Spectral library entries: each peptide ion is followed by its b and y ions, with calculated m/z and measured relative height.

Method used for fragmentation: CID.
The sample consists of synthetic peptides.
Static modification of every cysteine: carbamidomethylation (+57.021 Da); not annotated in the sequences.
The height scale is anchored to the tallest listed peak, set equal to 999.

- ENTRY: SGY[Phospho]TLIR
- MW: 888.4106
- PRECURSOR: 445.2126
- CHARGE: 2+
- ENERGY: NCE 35
# MZ;Relative intensity;Annotation
401.29;999;y3
502.33;979;y4
745.36;889;y5
288.20;829;y2
388.09;539;b3
175.12;280;y1
489.14;230;b4
602.22;220;b5
145.06;150;b2
715.31;140;b6
802.39;120;y6
373.19;30;y5^2

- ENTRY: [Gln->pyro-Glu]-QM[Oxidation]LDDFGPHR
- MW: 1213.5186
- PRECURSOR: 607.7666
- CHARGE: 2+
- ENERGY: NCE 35
# MZ;Relative intensity;Annotation
466.25;999;y4
613.32;759;y5
728.35;539;y6
409.23;390;y3
259.07;320;b2
372.16;280;b3
487.19;280;b4
843.37;260;y7
1040.41;210;b9
478.73;180;y8^2
364.68;100;y6^2
422.19;80;y7^2
956.46;80;y8
175.12;70;y1
806.30;70;b7
312.18;60;y2
307.16;50;y5^2
520.71;50;b9^2
749.28;50;b6
552.25;10;y9^2

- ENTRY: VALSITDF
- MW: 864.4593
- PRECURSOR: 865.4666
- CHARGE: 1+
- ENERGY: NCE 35
# MZ;Relative intensity;Annotation
700.39;999;b7
484.31;250;b5
695.36;200;y6
582.28;140;y5
585.36;100;b6
371.23;70;b4
495.24;60;y4
382.16;50;y3
284.20;20;b3
766.40;20;y7
281.11;10;y2

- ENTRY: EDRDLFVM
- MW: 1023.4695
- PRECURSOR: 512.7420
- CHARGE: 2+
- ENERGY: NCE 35
# MZ;Relative intensity;Annotation
875.43;999;b7
438.22;739;b7^2
776.36;559;b6
249.13;300;y2
150.06;160;y1
629.29;110;b5
396.20;60;y3
388.68;40;b6^2
448.22;30;y7^2
390.71;20;y6^2
401.18;20;b3
245.08;10;b2
780.41;10;y6

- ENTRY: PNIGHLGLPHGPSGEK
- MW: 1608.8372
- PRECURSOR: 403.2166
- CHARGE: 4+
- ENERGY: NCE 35
# MZ;Relative intensity;Annotation
504.94;999;y15^3
346.19;808;b10^3
466.92;674;y14^3
574.28;595;y6
365.20;573;b11^3
519.27;528;b5
489.75;494;y10^2
546.30;483;y11^2
488.58;460;b15^3
429.23;292;y13^3
260.14;258;b5^2
643.34;258;y13^2
287.65;225;y6^2
517.26;202;y5
518.79;202;b10^2
547.30;168;b11^2
212.10;157;b2
307.83;157;y9^3
316.68;146;b6^2
364.53;146;y11^3
450.26;146;b9^2
259.13;135;y5^2
356.17;112;y7^2
420.21;112;y4
802.46;112;b8
410.22;90;y12^3
461.24;90;y9^2
147.11;67;y1
325.19;67;b3
382.21;67;b4
808.39;67;y8
445.57;56;b14^3
667.85;56;b14^2
167.09;45;y3^2
333.18;45;y3
614.83;45;y12^2
345.19;34;b7^2
689.37;34;b7
711.34;34;y7
237.79;22;y7^3
426.56;22;b13^3
639.34;11;b13^2

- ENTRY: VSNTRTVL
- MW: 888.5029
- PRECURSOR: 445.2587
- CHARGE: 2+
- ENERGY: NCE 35
# MZ;Relative intensity;Annotation
379.71;999;b7^2
758.42;827;b7
703.41;719;y6
659.35;301;b6
790.44;258;y7
187.11;247;b2
558.30;193;b5
589.37;172;y5
132.10;118;y1
330.18;118;b6^2
488.32;107;y4
231.17;75;y2
352.21;75;y6^2
402.20;64;b4
395.72;54;y7^2
332.22;43;y3
301.15;21;b3

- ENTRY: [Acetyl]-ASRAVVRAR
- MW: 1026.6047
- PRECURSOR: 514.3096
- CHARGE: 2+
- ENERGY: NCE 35
# MZ;Relative intensity;Annotation
671.43;999;y6
428.23;959;b4
357.19;859;b3
391.74;719;b7^2
427.25;709;b8^2
626.36;500;b6
175.12;460;y1
457.79;440;y8^2
853.50;440;b8
246.16;410;y2
782.46;410;b7
527.29;380;b5
414.27;230;y7^2
600.39;230;y5
336.22;160;y6^2
501.33;130;y4
402.26;120;y3
201.09;110;b2
214.62;50;b4^2
264.15;40;b5^2
300.70;40;y5^2
313.68;40;b6^2
827.53;20;y7

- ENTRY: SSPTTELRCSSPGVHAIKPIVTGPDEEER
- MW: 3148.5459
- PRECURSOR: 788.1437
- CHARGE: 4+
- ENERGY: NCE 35
# MZ;Relative intensity;Annotation
992.49;999;b28^3
740.06;421;b21^3
932.40;421;y8
774.33;342;y6
831.35;342;y7
648.68;237;y18^3
972.51;237;y18^2
845.94;210;y15^2
949.47;184;b27^3
960.15;184;y26^3
564.30;158;y15^3
716.35;158;b7
777.41;158;y14^2
1109.59;131;b21^2
1241.60;131;y11
387.67;105;y6^2
562.25;105;y4
730.35;105;b14^2
834.39;105;b16^2
849.77;105;y23^3
863.44;105;b25^3
926.47;105;y25^3
1206.54;105;b11
304.16;79;y2
892.79;79;y24^3
954.98;79;b18^2
1031.46;79;y9
1032.48;79;b9
1060.05;79;b20^2
1188.62;79;b23^2
416.18;53;y7^2
466.70;53;y8^2
677.27;53;y5
707.04;53;b20^3
741.89;53;y13^2
760.04;53;y21^3
773.74;53;b22^3
812.08;53;y22^3
890.94;53;b17^2
906.46;53;b26^3
923.99;53;y17^2
1160.11;53;b22^2
1459.68;53;b14
621.30;26;y11^2
680.81;26;b13^2
706.70;26;y20^3
825.10;26;b24^3

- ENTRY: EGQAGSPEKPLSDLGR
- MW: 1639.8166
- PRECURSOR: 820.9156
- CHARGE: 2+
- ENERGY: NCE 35
# MZ;Relative intensity;Annotation
1111.61;999;y10
757.42;893;y7
1296.61;348;b13
345.22;303;y3
756.32;303;b8
885.52;242;y8
663.85;212;y13^2
1255.66;197;y12
1198.64;136;y11
628.34;106;y12^2
727.88;91;y14^2
547.28;76;y5
556.31;76;y10^2
530.22;61;b6
599.82;45;y11^2
660.37;45;y6
884.41;45;b9
1014.56;45;y9
1094.55;45;b11
1326.70;45;y13
315.13;30;b3
442.71;30;b9^2
443.19;30;b5
460.25;30;y4
1181.58;30;b12
1409.69;30;b14
591.29;15;b12^2
1466.71;15;b15

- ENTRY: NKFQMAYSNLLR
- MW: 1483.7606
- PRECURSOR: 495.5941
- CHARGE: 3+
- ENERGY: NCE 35
# MZ;Relative intensity;Annotation
360.68;999;b6^2
765.43;869;y6
602.36;709;y5
442.21;659;b7^2
383.22;380;y6^2
599.29;360;b10^2
720.35;330;b6
515.33;300;y4
655.83;260;b11^2
288.20;240;y2
484.26;240;y8^2
649.31;240;b5
325.16;180;b5^2
401.29;170;y3
518.27;170;b4
301.68;150;y5^2
418.73;140;y7^2
621.82;140;y10^2
836.46;110;y7
175.12;90;y1
485.73;90;b8^2
243.15;70;b2
542.75;70;b9^2
883.41;60;b7
548.28;40;y9^2
201.15;30;y3^2
390.21;30;b3
685.87;30;y11^2
258.17;20;y4^2
259.64;20;b4^2
195.61;10;b3^2
970.45;10;b8

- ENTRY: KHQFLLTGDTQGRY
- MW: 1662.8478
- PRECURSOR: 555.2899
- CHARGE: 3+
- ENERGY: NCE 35
# MZ;Relative intensity;Annotation
741.89;999;b13^2
796.36;869;y7
635.82;809;y11^2
520.78;709;b9^2
523.26;679;y4
767.46;679;b6
395.20;639;y3
384.23;629;b6^2
434.76;579;b7^2
897.41;569;y8
449.21;529;y8^2
370.17;430;y6^2
463.27;430;b8^2
624.31;430;y5
654.37;420;b5
739.34;420;y6
768.38;410;y13^2
571.30;250;b10^2
505.75;220;y9^2
868.50;190;b7
182.08;170;y1
562.29;170;y10^2
312.66;160;y5^2
394.22;150;b3
327.69;130;b5^2
541.29;120;b4
266.16;110;b2
699.85;100;y12^2
1010.49;100;y9
398.68;70;y7^2
925.53;60;b8
1040.55;60;b9
262.13;50;y4^2
338.18;50;y2
663.84;50;b12^2
197.61;10;b3^2

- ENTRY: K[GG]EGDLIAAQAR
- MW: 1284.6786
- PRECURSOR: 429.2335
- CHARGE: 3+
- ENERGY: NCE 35
# MZ;Relative intensity;Annotation
516.29;999;y5
385.71;749;b6^2
372.19;539;b2
258.65;509;y5^2
445.25;460;y4
657.32;430;b5
374.21;330;y3
421.22;320;b7^2
770.40;250;b6
456.74;170;b8^2
315.19;120;y6^2
522.28;120;y10^2
520.77;110;b9^2
246.16;80;y2
457.76;70;y9^2
223.13;60;y4^2
329.16;40;b5^2
544.24;40;b4
175.12;30;y1
187.61;30;y3^2
556.29;30;b10^2
841.44;30;b7
629.37;20;y6
215.11;10;b3^2
429.21;10;b3